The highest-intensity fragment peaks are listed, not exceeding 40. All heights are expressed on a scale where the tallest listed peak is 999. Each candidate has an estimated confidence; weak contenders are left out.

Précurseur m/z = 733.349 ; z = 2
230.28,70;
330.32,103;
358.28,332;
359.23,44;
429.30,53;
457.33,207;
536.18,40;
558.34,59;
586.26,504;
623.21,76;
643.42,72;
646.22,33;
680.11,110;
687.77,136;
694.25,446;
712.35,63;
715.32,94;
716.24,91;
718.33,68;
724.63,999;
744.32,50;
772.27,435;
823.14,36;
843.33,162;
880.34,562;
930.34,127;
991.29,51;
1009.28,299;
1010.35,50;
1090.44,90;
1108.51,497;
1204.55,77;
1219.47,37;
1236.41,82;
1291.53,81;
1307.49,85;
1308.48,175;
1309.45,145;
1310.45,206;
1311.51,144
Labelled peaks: 536.18 (y4), 623.21 (y5), 694.25 (y6), 823.14 (y7), 880.34 (y8), 1009.28 (y9), 1108.51 (y10), 358.28 (b1), 457.33 (b2), 586.26 (b3), 643.42 (b4), 772.27 (b5), 843.33 (b6), 930.34 (b7), 1090.44 (b8), 1204.55 (b9), 1291.53 (b10), 991.29 (y9-H2O), 330.32 (a1), 429.30 (a2), 558.34 (a3), 744.32 (a5), 724.63 (parent-H2O++), 1010.35 (y9 isotope)
Call: [TMT6plex]-QVEGEASC[Carbamidomethyl]NSR
Reliability: 99%
Other candidates: -
Theoretical neutral mass: 1464.6830 Da
Share of listed intensity explained: 77%
Backbone bonds with an ion: 10 of 10
Protein match: Activator of 90 kDa heat shock protein ATPase homolog 2 (Ahsa2, Q8N9S3)
Taxon: Mus musculus
Neutral mass: 1464.683 Da

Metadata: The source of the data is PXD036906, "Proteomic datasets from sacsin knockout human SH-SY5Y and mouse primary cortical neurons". Sample origin: Mus musculus. The digest was prepared with trypsin. Fragmented by CID. Fragment tolerance: 0.5 m/z.